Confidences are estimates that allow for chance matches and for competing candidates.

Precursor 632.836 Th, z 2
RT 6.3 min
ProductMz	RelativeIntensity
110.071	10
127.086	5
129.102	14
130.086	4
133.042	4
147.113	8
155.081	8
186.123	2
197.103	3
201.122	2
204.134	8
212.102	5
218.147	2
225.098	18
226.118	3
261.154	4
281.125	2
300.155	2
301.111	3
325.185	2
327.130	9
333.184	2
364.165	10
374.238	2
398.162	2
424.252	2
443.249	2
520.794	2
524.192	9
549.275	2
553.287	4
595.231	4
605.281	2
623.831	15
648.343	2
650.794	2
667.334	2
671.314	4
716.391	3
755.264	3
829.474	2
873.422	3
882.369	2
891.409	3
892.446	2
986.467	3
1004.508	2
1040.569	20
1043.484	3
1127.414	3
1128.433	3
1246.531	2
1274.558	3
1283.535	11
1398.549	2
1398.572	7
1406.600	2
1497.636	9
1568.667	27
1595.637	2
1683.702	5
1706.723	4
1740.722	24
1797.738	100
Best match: HSPNIVQDLNK
Certainty: firm
Runners-up: none
Modifications: none; Chemical formula: C54H89N17O18; Bond coverage: 7 of 10; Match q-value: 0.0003; Measured neutral mass: 1263.657 Da; Stretches of unproven order: H1-S2, P3-N4, Q7-D8
What each peak is: 1040.569 y9 | 225.098 b2 | 623.831 parent-H2O^2+ | 129.102 y1-H2O | 110.071 Imm-H | 147.113 y1 | 130.086 y1-NH3 | 261.154 y2 | 716.391 y6 | 197.103 a2 | 873.422 b8-H2O | 374.238 y3 | 549.275 b5 | 648.343 b6 | 424.252 internal-PNIV | 1004.508 b9 | 667.334 internal-PNIVQD | 829.474 y7 | 325.185 internal-PNI

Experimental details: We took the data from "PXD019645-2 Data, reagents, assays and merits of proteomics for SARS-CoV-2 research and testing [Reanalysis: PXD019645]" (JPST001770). The protein sample was treated with trypsin for digestion. Mass spectrometer: Orbitrap Fusion Lumos.